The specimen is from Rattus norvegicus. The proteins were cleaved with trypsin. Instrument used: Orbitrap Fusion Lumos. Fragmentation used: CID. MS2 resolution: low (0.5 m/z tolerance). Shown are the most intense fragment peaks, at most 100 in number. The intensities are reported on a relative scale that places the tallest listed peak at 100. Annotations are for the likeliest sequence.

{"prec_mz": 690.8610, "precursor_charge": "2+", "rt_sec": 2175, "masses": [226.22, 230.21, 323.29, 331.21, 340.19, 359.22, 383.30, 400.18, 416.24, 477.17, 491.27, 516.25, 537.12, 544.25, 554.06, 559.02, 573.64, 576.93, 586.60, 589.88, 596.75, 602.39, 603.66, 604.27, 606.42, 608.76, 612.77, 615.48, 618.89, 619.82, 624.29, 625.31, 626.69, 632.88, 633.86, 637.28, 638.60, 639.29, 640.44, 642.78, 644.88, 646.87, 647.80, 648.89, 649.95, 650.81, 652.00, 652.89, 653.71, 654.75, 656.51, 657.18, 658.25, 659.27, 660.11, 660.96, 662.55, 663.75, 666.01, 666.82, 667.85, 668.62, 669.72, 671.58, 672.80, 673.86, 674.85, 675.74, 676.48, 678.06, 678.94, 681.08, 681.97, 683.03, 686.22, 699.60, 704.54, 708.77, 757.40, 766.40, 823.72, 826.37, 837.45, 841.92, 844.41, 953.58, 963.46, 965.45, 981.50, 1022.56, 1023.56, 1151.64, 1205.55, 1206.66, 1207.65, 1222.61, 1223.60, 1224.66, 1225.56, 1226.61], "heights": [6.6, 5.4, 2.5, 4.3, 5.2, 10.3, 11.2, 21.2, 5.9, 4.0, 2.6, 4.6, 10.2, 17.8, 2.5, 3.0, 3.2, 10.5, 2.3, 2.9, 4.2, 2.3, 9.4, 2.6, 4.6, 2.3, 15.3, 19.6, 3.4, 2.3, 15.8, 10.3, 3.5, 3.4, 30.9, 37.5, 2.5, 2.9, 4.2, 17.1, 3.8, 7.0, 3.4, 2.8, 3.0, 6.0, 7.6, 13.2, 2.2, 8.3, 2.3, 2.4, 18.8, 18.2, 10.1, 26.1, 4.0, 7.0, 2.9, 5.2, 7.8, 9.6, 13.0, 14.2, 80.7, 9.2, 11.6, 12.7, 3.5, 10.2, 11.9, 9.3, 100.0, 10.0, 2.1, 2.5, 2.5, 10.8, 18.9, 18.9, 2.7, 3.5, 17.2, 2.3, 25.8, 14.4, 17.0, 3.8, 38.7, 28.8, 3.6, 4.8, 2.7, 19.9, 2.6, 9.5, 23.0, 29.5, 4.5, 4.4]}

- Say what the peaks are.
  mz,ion
400.18,y3+ +PQR
624.29,y5+ +SH
766.40,y7+ +AA
837.45,y8+ +A
965.45,y9+ +Q
1022.56,y10+ +G
359.22,b1+ +[+229.1629]-E
416.24,b2+ +G
544.25,b3+ +Q
615.48,b4+ +A
757.40,b6+ +AA
844.41,b7+ +S
981.50,b8+ +H
1206.66,b10+ +PQ
826.37,b7-H2O+
963.46,b8-H2O+
331.21,a1+
516.25,a3+
681.97,parent-H2O++
1023.56,y10+ isotope
1207.65,b10+ isotope

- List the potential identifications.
  [+229.1629]-EGQAAASHPQR
Posterior probability: 99%

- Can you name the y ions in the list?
  y3, y5, y7, y8, y9 and y10.

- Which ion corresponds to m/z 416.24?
  For m/z 416.24, the assignment is b2+: the first 2 residues (EG), charge 1+.

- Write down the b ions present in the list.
  b1, b2, b3, b4, b6, b7, b8 and b10.

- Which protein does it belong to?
  Endoplasmic reticulum metallopeptidase 1 (Ermp1, Q6UPR8), residues 21 to 31; number of other genes with the same peptide: 1.